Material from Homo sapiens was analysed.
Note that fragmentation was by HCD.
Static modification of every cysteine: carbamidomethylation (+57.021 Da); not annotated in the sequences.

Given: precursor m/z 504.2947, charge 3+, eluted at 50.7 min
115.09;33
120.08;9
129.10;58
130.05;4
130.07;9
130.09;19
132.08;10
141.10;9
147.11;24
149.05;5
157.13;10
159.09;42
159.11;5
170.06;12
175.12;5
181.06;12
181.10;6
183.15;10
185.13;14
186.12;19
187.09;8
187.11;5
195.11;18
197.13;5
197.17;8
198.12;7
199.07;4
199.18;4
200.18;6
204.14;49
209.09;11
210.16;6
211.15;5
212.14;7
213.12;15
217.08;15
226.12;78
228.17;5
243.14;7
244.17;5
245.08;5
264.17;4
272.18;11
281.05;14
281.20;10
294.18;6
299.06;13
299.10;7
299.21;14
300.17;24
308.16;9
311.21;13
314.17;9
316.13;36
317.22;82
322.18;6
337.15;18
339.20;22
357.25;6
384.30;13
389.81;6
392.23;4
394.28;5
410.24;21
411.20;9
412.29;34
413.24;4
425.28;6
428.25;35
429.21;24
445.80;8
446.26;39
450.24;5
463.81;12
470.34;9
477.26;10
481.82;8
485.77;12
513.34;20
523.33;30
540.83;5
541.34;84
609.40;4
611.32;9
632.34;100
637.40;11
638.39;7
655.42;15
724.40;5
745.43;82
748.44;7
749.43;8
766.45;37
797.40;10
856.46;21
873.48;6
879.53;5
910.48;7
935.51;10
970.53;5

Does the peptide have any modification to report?
Nope.

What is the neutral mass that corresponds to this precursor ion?
The neutral mass is 1509.862 Da, from (m/z − 1.00728) × 3.

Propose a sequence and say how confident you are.
KVALEPQLWELGK, 99%

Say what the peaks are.
129.10 -> y1-H2O | 130.09 -> y1-NH3 | 141.10 -> b3-H2O^2 | 147.11 -> y1 | 157.13 -> int(AL-CO) | 159.09 -> imm W | 159.11 -> y3^2 | 185.13 -> int(AL) | 186.12 -> y2-H2O | 187.11 -> y2-NH3 | 198.12 -> int(PQ-CO) | 200.18 -> a2 | 204.14 -> y2 | 210.16 -> b2-H2O | 211.15 -> b2-NH3 | 226.12 -> int(PQ) | 228.17 -> b2 | 243.14 -> int(LE) | 272.18 -> int(LW-CO) | 281.20 -> b3-H2O | 299.21 -> b3 | 300.17 -> int(LW) | 308.16 -> y5-NH3^2 | 314.17 -> int(ALE) | 316.13 -> int(WE) | 317.22 -> y3 | 339.20 -> int(PQL) | 384.30 -> a4 | 394.28 -> b4-H2O | 412.29 -> b4 | 413.24 -> int(VALE) | 428.25 -> y4-H2O | 429.21 -> int(LWE) | 446.26 -> y4 | 477.26 -> y8-NH3^2 | 485.77 -> y8^2 | 513.34 -> a5 | 523.33 -> b5-H2O | 541.34 -> b5 | 632.34 -> y5 | 638.39 -> b6 | 745.43 -> y6 | 748.44 -> b7-H2O | 749.43 -> b7-NH3 | 766.45 -> b7 | 856.46 -> y7-NH3 | 873.48 -> y7 | 879.53 -> b8 | 970.53 -> y8

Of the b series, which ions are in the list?
b2, b3, b4, b5, b6, b7 and b8.

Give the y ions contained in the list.
y1, y2, y3, y4, y5, y6, y7 and y8.

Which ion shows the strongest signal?
The signal at m/z 632.34 is annotated y5: the last 5 residues (WELGK), charge 1+.

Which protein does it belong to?
Lysophospholipid acyltransferase LPCAT4 (LPCAT4, Q643R3), residues 319 to 331.